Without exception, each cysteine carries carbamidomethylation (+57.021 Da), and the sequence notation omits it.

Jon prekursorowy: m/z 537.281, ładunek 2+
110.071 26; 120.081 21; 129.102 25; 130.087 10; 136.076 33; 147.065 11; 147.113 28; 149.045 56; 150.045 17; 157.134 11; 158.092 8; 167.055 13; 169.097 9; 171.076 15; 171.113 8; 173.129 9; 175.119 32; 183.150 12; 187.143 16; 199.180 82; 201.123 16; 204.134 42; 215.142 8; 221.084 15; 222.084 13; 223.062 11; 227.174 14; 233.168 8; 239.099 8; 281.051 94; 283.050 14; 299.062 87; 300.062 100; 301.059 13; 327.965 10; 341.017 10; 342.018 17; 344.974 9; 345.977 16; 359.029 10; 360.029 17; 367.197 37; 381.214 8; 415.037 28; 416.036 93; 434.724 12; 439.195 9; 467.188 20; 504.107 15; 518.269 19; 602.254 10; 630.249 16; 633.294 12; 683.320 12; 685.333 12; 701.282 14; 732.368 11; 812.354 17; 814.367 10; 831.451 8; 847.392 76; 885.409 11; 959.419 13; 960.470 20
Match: LIDVDHYAK
Probability: 99%
Also possible: n/a
PTMs: none | Molecular formula: C49H76N12O15 | Calculated monoisotopic mass: 1072.5553 Da | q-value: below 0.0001 | Source protein: Spectrin alpha chain, non-erythrocytic 1 (SPTAN1, A0A3Q1N827) | Species: Bos taurus
Assigned peaks:
110.071,immonium H
129.102,y1-18
130.087,y1-17
136.076,immonium Y
147.113,y1
199.180,a2
201.123,y2-17
227.174,b2
381.214,y3
467.188,internal-DVDH
518.269,y4
633.294,y5
732.368,y6
847.392,y7
960.470,y8

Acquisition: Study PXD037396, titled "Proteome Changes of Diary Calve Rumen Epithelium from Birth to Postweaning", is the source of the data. Sample origin: Bos taurus. Recorded for this sample: strain: Holstein; material: rumen epithelium. Proteins were subjected to digestion with trypsin. Instrument = Q Exactive HF; fragmentation = HCD.